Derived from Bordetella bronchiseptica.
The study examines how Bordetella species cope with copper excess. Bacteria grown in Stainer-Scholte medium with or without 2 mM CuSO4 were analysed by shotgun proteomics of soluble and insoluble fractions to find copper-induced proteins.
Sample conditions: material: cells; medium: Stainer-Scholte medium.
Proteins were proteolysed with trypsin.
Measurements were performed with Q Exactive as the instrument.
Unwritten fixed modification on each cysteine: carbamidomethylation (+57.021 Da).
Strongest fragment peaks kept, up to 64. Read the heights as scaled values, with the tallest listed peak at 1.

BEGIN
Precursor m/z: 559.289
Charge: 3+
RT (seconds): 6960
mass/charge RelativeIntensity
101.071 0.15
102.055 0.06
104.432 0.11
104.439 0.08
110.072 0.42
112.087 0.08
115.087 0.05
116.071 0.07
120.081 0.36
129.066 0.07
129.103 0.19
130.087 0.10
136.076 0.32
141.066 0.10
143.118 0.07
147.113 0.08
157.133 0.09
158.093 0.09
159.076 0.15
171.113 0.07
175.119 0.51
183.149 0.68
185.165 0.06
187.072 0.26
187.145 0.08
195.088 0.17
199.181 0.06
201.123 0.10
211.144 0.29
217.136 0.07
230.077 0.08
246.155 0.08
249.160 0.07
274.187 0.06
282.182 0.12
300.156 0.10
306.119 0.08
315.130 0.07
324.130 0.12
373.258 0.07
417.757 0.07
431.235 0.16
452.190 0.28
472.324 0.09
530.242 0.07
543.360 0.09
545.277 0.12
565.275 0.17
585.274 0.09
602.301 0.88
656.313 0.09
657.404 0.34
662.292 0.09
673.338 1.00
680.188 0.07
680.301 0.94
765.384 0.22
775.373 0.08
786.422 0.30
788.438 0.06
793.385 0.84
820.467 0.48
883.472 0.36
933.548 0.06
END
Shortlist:
- HGEQLDLPLAGNGQAR (confident, 99%)
PTMs: none | Chemical formula: C70H114N24O24 | Explained intensity: 70% | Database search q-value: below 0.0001 | Protein match: Transferase hexapeptide repeat protein (L490_5012, A0ABR4RFW7) | Position in protein: 157-172 | Taxon: Bordetella bronchiseptica | Precursor neutral mass: 1674.845 Da | Order not shown by the fragments: H1-G2, G13-Q14
Fragment ions:
- y1, 175.119
- y2, 246.155
- y4, 431.235
- y5, 545.277
- y6, 602.301
- y7, 673.338
- y8, 786.422
- y9, 883.472
- b2, 195.088
- b3, 324.130
- b4, 452.190
- b5, 565.275
- b6, 680.301
- b7, 793.385
- y1-NH3, 158.093
- y6-NH3, 585.274
- y7-NH3, 656.313
- b3-H2O, 306.119
- b6-H2O, 662.292
- b7-H2O, 775.373
- a7, 765.384
- int(AG), 129.066
- int(GE-CO), 159.076
- int(LP-CO), 183.149
- int(GE), 187.072
- int(LP), 211.144
- int(PLA), 282.182
- int(GEQ), 315.130
- imm. Q, 101.071
- imm. E, 102.055
- imm. H, 110.072
- imm. R-NH3, 112.087